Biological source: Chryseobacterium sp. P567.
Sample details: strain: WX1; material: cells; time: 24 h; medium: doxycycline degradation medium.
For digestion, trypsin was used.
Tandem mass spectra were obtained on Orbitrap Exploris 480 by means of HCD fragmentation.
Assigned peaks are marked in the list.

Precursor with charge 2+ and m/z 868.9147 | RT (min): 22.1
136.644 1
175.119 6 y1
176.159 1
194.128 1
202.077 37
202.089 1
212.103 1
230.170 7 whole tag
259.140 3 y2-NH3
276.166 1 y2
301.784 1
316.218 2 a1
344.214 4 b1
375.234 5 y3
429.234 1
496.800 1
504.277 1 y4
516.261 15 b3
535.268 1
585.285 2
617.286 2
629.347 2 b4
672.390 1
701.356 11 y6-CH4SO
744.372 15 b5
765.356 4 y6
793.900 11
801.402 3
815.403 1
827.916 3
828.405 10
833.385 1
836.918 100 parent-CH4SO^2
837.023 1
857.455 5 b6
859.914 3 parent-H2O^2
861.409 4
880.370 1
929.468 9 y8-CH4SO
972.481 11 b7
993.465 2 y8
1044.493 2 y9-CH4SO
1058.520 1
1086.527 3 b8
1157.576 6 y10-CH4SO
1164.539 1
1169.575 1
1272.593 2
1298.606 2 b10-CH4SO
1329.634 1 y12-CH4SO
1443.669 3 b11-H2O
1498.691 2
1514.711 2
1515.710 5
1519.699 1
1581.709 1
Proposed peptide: (tmt)-NGDIDIDNM(ox)EVTR
Assignment confidence: 90%
Modified residues: a TMT 6/10/11-plex tag on the N-terminus and oxidation on M9
Backbone bonds with an ion: 11 of 12
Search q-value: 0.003
Observed mass: 1735.815 Da
Stretches of unproven order: G2-D3